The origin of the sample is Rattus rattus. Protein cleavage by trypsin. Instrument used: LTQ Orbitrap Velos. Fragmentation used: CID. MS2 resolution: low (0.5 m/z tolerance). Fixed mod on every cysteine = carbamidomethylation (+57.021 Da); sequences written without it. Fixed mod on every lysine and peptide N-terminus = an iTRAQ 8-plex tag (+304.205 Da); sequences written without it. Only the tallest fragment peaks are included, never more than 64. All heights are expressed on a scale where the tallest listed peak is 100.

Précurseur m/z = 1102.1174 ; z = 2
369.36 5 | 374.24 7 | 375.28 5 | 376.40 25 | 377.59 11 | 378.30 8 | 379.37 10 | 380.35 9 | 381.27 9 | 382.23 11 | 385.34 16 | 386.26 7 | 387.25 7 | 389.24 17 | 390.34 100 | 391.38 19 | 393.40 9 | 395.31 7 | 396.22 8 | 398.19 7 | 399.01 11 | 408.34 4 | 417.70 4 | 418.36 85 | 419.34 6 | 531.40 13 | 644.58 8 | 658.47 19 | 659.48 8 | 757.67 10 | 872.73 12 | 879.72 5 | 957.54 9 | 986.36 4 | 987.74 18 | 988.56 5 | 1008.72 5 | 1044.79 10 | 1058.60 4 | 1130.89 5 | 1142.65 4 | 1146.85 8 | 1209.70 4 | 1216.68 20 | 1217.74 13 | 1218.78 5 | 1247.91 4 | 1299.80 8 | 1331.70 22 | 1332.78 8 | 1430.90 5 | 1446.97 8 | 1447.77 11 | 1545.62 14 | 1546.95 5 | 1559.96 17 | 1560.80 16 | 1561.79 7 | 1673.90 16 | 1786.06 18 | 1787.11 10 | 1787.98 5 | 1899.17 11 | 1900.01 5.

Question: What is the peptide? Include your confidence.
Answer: LLILDDATSALDAGNQLR
Certainty: high
Other candidates: none

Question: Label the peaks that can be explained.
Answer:
| m/z | ion |
|---|---|
| 390.34 | a1 |
| 418.36 | b1 |
| 1331.70 | y13 |
| 1216.68 | y12 |
| 658.47 | y6 |
| 987.74 | b6 |
| 1786.06 | y17 |
| 1559.96 | y15 |
| 1673.90 | b14 |
| 1560.80 | y15 isotope |
| 531.40 | b2 |
| 1217.74 | y12 isotope |
| 872.73 | b5 |
| 1899.17 | b16-NH3 |
| 1044.79 | y10 |
| 1787.11 | y17 isotope |
| 757.67 | b4 |
| 957.54 | y9 |
| 1446.97 | y14 |
| 1299.80 | b10-H2O |
| 1332.78 | y13 isotope |
| 659.48 | y6 isotope |
| 644.58 | b3 |
| 398.19 | y3-H2O |
| 419.34 | b1 isotope |
| 1900.01 | b16-NH3 isotope |
| 1430.90 | b11 |
| 988.56 | b6 isotope |
| 1058.60 | b7 |

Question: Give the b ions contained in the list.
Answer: b1, b2, b3, b4, b5, b6, b7, b11 and b14.